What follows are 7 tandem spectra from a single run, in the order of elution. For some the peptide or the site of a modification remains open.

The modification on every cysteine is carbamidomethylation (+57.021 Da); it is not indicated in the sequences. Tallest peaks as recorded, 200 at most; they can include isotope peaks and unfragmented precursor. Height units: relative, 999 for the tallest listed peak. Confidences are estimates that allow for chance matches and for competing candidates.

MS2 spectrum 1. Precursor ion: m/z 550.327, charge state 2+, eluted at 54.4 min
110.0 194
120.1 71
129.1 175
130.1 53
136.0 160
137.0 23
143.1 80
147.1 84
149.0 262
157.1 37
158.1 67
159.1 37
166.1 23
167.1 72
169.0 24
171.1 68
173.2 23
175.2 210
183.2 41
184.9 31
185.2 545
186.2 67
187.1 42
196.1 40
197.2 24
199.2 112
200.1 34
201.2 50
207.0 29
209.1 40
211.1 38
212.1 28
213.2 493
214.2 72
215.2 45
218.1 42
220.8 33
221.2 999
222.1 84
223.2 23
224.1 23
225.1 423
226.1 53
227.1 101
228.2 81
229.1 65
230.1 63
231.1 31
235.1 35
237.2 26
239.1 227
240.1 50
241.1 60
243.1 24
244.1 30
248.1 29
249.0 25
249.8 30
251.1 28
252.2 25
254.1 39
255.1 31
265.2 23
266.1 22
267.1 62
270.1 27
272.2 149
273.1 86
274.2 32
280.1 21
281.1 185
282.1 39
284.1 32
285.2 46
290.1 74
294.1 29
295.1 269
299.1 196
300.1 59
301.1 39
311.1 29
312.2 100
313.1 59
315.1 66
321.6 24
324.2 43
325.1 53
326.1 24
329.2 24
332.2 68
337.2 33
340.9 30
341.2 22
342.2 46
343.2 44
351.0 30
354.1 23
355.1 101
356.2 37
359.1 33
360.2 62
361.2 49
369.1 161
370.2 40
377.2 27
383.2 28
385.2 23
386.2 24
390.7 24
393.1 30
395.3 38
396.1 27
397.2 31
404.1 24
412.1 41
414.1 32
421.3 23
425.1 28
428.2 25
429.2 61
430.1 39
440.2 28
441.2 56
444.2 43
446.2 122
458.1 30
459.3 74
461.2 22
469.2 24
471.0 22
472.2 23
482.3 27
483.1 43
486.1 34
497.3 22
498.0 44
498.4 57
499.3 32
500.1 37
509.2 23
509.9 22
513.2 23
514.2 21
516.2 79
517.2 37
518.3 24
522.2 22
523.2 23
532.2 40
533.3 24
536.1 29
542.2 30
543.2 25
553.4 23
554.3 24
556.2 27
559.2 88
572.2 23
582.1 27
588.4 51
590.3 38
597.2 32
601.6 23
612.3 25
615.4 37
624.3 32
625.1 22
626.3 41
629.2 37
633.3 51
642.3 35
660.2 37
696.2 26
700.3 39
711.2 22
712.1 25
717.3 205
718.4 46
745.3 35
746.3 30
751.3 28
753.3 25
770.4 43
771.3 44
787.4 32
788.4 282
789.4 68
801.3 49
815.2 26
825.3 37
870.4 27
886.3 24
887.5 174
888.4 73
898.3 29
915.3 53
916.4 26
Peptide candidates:
- VLVAGTLNNAK (0.99)
Mods: none
Elemental formula: C48H86N14O15
Order not fixed by the main ion series: V1-L2, G5-T6, N9-A10
Peak annotations: 129.1 y1-H2O, 147.1 y1, 185.2 a2, 213.2 b2, 312.2 b3, 332.2 y3, 446.2 y4, 559.2 y5, 717.3 y7, 718.4 y7+i, 788.4 y8, 789.4 y8+i, 887.5 y9, 888.4 y9+i

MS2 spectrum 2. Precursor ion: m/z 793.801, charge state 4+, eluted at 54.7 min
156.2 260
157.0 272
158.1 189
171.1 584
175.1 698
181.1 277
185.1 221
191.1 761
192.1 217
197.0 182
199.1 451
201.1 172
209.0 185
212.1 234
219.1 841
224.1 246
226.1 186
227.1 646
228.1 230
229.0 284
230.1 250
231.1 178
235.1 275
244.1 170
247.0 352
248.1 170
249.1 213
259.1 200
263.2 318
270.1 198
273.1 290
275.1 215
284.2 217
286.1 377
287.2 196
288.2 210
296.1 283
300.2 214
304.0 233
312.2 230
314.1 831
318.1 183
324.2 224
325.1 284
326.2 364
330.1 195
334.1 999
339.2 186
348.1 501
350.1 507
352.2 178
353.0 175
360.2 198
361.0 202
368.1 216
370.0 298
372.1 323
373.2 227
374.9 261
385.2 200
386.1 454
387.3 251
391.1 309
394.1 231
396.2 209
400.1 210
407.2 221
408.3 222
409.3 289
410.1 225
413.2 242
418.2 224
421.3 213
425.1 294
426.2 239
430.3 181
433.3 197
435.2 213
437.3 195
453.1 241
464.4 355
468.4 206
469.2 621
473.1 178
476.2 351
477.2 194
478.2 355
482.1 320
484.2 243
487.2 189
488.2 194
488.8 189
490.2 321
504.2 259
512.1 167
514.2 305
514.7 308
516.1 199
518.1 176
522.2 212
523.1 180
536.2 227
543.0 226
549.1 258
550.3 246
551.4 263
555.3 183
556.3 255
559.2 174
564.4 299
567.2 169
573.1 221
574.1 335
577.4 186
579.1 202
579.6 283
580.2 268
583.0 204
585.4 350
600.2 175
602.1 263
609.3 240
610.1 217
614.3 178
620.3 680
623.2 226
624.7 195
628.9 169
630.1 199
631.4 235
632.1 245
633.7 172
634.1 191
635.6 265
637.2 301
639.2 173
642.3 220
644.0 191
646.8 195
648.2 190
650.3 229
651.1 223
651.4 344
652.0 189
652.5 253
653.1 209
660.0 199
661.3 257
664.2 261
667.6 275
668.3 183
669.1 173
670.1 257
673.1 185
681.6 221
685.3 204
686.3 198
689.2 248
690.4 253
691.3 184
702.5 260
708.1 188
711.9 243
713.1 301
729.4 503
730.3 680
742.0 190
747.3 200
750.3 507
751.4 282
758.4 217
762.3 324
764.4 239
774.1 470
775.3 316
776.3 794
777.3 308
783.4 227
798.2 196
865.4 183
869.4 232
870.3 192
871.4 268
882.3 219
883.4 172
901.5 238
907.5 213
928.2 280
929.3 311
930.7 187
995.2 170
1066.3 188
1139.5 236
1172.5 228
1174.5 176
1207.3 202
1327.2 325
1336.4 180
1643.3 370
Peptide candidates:
- SMDMTQPEGEHSAHEGM[+15.9949]EGMDMSHAESAH (0.30)
- SMDM[+15.9949]TQPEGEHSAHEGMEGMDMSHAESAH (0.30)
- SMDMTQPEGEHSAHEGMEGM[+15.9949]DMSHAESAH (0.20)
- SM[+15.9949]DMTQPEGEHSAHEGMEGMDMSHAESAH (0.15)
Localization is not certain.
Peak annotations, taking the likeliest candidate: 156.2 y1, 191.1 a2, 219.1 b2, 227.1 y2, 314.1 y3, 326.2 y6(2+), 334.1 b3, 514.2 y5, 651.4 y6, 730.3 b20(3+), 869.4 y8, 1172.5 y11

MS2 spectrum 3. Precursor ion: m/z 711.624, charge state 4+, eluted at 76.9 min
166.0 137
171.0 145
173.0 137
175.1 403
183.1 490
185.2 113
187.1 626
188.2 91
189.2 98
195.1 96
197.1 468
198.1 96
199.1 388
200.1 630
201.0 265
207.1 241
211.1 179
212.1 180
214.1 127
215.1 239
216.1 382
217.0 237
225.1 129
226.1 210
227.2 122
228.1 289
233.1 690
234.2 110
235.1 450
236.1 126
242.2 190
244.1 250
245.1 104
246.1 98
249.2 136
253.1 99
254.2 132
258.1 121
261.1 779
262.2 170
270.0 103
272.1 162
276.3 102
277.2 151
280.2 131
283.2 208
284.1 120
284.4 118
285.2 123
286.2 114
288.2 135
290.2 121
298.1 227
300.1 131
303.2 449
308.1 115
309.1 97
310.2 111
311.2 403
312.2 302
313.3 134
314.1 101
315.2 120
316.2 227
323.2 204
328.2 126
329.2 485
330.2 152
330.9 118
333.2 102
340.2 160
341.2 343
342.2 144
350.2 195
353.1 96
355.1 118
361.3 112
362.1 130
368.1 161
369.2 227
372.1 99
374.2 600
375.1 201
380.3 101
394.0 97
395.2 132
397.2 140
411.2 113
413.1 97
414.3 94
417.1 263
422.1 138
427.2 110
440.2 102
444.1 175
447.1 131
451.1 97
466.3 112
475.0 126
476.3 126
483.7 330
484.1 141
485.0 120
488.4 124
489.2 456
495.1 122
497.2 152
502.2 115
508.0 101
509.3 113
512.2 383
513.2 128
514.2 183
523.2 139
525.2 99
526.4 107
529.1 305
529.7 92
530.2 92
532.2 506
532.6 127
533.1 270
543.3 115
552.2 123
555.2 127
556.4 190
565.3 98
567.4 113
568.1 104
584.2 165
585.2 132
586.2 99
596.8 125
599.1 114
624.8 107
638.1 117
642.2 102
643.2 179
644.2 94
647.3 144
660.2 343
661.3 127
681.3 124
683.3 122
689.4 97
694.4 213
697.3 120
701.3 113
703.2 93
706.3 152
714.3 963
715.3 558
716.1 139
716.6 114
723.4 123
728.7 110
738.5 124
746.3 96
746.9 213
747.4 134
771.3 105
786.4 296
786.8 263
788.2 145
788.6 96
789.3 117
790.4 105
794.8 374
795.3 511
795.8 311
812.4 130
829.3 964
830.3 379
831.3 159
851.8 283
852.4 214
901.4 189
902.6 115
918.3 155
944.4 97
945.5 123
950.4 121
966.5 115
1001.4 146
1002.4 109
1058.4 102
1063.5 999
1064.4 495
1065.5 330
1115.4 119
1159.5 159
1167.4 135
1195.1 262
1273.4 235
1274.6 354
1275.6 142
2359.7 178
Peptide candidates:
- IKPYLLNNGQNPPAREHLQMPEQR (0.99)
Mods: none
Elemental formula: C124H199N39O36S
Order not fixed by the main ion series: I1-K2, P3-Y4, L5-N8, G9-Q10, P13-R15, E16-H17, P21-E22
Peak annotations: 175.1 y1, 214.1 a2, 242.2 b2, 285.2 y2-H2O, 303.2 y2, 311.2 a3, 502.2 b4, 529.1 y4, 660.2 y5, 661.3 y5+i, 746.3 y12(2+), 771.3 y6-NH3, 788.2 y6, 795.3 y13(2+), 851.8 y14(2+), 901.4 y7, 902.6 y7+i, 944.4 y16(2+), 1167.4 y9

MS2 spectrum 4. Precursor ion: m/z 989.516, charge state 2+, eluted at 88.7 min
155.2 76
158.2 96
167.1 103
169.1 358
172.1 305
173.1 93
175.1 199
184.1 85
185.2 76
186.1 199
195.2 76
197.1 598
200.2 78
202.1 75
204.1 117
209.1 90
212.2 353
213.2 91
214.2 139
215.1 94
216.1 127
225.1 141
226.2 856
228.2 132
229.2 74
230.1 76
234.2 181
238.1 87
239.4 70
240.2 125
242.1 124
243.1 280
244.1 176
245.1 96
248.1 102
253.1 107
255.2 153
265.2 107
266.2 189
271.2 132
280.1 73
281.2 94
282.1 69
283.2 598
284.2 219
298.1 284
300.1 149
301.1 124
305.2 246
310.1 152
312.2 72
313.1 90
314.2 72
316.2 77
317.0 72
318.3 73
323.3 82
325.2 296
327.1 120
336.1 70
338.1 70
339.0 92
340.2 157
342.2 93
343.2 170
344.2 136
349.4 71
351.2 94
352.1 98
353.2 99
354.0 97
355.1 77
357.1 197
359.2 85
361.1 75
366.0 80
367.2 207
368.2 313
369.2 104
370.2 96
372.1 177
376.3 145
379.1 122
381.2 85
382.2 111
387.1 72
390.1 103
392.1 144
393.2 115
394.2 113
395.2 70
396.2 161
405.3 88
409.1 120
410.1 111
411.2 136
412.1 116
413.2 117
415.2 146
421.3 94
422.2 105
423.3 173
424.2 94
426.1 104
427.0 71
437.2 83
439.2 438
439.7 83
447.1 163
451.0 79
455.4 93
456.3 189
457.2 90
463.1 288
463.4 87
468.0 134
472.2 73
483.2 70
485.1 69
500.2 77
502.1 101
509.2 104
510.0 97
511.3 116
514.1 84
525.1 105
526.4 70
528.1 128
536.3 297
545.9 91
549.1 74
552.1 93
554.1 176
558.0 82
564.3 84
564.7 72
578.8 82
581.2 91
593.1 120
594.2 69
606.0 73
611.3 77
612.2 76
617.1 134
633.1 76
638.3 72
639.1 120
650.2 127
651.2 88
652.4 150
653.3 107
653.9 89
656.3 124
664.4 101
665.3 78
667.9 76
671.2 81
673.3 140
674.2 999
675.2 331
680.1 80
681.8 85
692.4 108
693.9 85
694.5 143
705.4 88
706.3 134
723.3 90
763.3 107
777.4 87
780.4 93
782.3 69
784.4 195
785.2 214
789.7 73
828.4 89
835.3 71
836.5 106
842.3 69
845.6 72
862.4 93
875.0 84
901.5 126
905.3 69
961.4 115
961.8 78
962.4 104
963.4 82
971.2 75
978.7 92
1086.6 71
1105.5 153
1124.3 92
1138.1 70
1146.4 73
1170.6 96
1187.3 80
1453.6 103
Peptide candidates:
- GPQIEPVLENVQPNSAASK (0.99)
Mods: none
Elemental formula: C85H140N24O30
Order not fixed by the main ion series: G1-P2, P6-N10, V11-Q12, P13-N14, S18-K19
Peak annotations: 155.2 b2, 234.2 y2, 255.2 a3, 283.2 b3, 305.2 y3, 368.2 a4, 376.3 y4, 379.1 b4-NH3, 396.2 b4, 463.1 y5, 525.1 b5, 674.2 y7, 675.2 y7+i, 901.5 y9, 1453.6 y14

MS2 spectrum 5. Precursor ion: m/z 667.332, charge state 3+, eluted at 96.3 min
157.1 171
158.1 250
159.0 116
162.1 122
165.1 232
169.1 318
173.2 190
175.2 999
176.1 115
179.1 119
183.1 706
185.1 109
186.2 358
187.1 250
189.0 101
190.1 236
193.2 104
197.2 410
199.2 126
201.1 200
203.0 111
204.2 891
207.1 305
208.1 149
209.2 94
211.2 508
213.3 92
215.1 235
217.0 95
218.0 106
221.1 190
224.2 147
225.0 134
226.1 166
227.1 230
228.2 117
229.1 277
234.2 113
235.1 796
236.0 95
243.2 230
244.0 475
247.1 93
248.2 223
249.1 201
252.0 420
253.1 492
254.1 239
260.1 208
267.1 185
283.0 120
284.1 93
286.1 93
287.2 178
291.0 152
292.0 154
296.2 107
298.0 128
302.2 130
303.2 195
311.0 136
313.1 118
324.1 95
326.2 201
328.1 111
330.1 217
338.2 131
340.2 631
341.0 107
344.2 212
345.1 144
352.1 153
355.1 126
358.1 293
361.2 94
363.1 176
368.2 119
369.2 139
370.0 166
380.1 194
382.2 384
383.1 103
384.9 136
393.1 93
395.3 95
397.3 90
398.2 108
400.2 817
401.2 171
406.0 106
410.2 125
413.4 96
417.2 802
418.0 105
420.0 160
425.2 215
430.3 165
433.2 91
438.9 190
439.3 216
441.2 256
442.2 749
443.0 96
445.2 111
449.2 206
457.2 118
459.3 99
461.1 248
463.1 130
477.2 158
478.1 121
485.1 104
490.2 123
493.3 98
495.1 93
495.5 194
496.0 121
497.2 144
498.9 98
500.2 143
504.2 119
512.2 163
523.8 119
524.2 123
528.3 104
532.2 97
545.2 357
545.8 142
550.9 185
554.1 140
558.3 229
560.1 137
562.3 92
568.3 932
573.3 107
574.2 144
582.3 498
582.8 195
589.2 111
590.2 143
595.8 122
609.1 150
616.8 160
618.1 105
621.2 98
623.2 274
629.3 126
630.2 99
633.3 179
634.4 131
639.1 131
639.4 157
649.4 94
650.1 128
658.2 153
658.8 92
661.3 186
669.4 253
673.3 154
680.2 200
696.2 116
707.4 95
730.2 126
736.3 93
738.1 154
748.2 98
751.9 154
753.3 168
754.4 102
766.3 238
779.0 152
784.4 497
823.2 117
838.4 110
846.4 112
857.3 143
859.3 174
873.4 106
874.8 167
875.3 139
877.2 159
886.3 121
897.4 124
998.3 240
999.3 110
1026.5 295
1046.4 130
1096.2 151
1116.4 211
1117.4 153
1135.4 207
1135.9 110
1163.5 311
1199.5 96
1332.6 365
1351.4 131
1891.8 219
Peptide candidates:
- NHGGEFVLRIEDTDLER (0.99)
Mods: none
Elemental formula: C85H134N26O30
Order not fixed by the main ion series: N1-H2, G4-E5, V7-I10, L15-E16
Peak annotations: 175.2 y1, 224.2 a2, 235.1 b2-NH3, 252.0 b2, 400.2 y3-NH3, 401.2 y3-NH3+i, 417.2 y3, 418.0 y3+i, 495.1 b5, 532.2 y4, 562.3 b10(2+), 633.3 y5, 680.2 y11(2+), 748.2 y6, 753.3 y12(2+), 846.4 y14(2+), 877.2 y7

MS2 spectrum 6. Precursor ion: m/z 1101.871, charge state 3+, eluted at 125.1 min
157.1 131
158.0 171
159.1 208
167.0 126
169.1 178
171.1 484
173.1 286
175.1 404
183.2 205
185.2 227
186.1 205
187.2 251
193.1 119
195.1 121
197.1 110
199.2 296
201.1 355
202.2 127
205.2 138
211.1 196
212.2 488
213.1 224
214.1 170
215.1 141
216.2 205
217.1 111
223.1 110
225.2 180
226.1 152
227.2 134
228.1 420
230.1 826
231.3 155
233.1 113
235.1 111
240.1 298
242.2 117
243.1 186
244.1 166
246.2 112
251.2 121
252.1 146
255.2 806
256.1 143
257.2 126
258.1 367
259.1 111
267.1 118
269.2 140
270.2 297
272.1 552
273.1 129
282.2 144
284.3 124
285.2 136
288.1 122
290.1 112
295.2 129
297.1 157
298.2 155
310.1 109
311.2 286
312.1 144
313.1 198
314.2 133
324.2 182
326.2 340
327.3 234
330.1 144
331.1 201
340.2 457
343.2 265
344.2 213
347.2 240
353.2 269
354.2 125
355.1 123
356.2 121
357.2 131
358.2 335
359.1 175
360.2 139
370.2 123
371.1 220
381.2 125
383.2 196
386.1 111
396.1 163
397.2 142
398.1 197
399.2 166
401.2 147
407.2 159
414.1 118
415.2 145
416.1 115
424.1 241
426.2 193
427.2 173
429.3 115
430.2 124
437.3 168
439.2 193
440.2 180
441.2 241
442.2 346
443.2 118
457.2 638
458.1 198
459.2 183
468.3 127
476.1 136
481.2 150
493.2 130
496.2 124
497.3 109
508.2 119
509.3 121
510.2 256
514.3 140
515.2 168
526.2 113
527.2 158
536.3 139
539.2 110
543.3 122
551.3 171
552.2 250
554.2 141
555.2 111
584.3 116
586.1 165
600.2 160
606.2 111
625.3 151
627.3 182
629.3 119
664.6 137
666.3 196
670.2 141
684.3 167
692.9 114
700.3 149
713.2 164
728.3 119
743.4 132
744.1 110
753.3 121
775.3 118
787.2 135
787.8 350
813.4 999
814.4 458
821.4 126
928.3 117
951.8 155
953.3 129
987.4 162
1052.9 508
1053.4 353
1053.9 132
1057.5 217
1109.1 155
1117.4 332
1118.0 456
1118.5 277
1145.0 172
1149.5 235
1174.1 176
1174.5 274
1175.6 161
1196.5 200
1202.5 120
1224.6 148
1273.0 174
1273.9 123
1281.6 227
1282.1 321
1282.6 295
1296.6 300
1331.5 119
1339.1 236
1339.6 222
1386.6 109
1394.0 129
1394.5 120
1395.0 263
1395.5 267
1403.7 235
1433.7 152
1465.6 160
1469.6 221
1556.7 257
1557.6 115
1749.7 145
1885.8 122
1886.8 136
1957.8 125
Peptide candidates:
- IGVTKQDNTIEMASLESCIREDLNENAPR (0.99)
Mods: only the fixed ones
Elemental formula: C135H227N41O51S2
Order not fixed by the main ion series: I1-G2, K5-Q6, A13-R20, E21-D22, N24-E25
Peak annotations: 157.1 y1-H2O, 158.0 y1-NH3, 171.1 b2, 175.1 y1, 242.2 a3, 255.2 y2-NH3, 270.2 b3, 272.1 y2, 326.2 y3-NH3, 343.2 y3, 353.2 b4-H2O, 371.1 b4, 439.2 y4-H2O, 457.2 y4, 458.1 y4+i, 627.3 b6, 700.3 y6, 813.4 y7, 814.4 y7+i, 987.4 y17(2+), 1052.9 y18(2+), 1057.5 y9, 1118.0 y19(2+), 1174.1 y20(2+), 1196.5 y10-NH3, 1224.6 y21(2+), 1282.1 y22(2+), 1339.1 y23(2+)

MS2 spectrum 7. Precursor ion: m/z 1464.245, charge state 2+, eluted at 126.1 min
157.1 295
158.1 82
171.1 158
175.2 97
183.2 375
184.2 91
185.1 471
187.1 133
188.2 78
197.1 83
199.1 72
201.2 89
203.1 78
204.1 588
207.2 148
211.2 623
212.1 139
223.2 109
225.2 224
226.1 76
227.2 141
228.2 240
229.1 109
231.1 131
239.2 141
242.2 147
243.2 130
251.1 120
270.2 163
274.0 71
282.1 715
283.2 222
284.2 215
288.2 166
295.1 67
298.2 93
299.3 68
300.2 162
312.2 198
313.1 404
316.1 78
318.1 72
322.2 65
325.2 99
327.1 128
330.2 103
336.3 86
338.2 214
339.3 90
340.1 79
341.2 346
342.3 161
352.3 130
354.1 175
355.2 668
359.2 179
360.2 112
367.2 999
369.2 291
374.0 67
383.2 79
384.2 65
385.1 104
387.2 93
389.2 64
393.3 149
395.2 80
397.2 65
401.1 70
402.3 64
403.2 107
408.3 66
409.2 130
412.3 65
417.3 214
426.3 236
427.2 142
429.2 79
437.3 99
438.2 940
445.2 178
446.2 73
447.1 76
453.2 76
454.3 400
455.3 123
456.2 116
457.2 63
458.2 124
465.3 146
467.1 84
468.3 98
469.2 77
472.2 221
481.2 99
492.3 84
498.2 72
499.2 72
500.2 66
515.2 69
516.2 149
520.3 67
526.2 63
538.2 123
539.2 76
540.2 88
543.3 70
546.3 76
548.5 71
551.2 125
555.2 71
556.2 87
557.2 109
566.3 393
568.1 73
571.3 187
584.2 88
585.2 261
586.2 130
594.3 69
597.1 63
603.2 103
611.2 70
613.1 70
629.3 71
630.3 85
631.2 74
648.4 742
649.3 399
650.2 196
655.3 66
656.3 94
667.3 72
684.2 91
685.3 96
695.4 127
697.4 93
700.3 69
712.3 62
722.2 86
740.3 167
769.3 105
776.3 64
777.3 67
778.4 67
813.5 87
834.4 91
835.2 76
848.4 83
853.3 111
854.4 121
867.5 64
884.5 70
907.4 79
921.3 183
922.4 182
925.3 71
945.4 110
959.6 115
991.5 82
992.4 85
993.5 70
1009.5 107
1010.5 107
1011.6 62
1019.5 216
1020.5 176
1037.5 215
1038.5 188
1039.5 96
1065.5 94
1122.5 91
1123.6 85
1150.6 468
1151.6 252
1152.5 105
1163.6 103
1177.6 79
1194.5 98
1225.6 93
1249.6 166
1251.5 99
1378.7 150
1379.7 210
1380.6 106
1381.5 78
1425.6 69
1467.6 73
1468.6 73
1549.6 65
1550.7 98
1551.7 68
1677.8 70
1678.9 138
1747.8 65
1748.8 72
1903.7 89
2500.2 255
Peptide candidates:
- AIIGVMVESHLVEGNQSLESGEPLAYGK (0.98)
Mods: none
Elemental formula: C128H207N33O43S
Order not fixed by the main ion series: A1-I2, V7-E8, S9-H10, E13-Q16, L18-E19, G27-K28
Peak annotations: 157.1 a2, 185.1 b2, 187.1 y2-NH3, 204.1 y2, 270.2 a3, 298.2 b3, 355.2 b4, 367.2 y3, 426.3 a5, 438.2 y4, 454.3 b5, 455.3 b5+i, 551.2 y5, 585.2 b6, 586.2 b6+i, 630.3 y6-H2O, 648.4 y6, 649.3 y6+i, 777.3 y7, 813.5 b8, 834.4 y8, 921.3 y9, 1009.5 a10, 1019.5 b10-H2O, 1020.5 b10-H2O+i, 1037.5 b10, 1122.5 y21(2+) or a11, 1150.6 b11, 1151.6 b11+i, 1163.6 y11, 1249.6 b12, 1378.7 b13 or y13, 1677.8 b16, 1678.9 y16, 1747.8 b17-NH3, 1748.8 b17-NH3+i

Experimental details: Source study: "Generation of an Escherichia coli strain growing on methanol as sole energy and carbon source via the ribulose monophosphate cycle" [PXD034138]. Source organism: Escherichia coli. Sample details: material: cells. Protease for the digest: trypsin. Spectrometer: Orbitrap Fusion Lumos. Fragments were measured at unit resolution, so match them within 0.5 m/z.